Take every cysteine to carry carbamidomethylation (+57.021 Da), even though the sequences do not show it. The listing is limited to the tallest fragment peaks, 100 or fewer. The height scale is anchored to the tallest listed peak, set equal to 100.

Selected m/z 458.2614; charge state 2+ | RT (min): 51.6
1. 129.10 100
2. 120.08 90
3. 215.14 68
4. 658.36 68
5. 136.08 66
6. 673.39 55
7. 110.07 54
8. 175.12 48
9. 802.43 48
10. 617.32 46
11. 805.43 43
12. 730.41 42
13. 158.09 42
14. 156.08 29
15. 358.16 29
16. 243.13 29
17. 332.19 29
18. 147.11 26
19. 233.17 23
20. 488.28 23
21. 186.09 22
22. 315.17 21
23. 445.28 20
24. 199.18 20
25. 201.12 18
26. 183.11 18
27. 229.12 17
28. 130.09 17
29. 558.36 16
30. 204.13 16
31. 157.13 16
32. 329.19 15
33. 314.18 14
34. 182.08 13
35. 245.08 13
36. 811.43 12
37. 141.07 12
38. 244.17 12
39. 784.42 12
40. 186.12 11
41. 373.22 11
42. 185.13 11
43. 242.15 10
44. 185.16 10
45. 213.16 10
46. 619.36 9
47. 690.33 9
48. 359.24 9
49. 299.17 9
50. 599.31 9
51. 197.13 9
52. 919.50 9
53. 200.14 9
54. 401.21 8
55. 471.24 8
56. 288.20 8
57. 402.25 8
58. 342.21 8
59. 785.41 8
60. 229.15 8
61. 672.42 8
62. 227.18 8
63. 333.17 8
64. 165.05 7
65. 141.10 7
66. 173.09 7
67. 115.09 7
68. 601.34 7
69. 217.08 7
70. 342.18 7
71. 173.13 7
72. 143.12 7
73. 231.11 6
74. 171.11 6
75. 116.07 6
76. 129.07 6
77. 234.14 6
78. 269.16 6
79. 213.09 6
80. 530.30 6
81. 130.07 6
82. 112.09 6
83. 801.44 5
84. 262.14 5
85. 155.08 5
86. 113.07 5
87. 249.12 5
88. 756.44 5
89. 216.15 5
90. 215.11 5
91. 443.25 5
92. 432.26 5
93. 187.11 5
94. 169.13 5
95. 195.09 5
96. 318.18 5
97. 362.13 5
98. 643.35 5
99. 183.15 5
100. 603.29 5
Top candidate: IEDLLQGK (prob. 99%)
Elemental formula: C40H70N10O14; Calculated mass: 914.5073 Da; Matched intensity: 32%; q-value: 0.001
Peaks accounted for: 129.10 [y1-H2O], 130.09 [y1-NH3], 147.11 [y1], 186.12 [y2-H2O], 187.11 [y2-NH3], 204.13 [y2], 215.14 [a2], 243.13 [b2], 299.17 [LQG internal], 314.18 [y3-H2O], 315.17 [y3-NH3], 332.19 [y3], 358.16 [b3], 443.25 [a4], 445.28 [y4], 471.24 [b4], 558.36 [y5], 673.39 [y6], 784.42 [y7-H2O], 802.43 [y7]

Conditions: Enzyme used for proteolysis: trypsin. Acquisition: HCD on Orbitrap Exploris 480.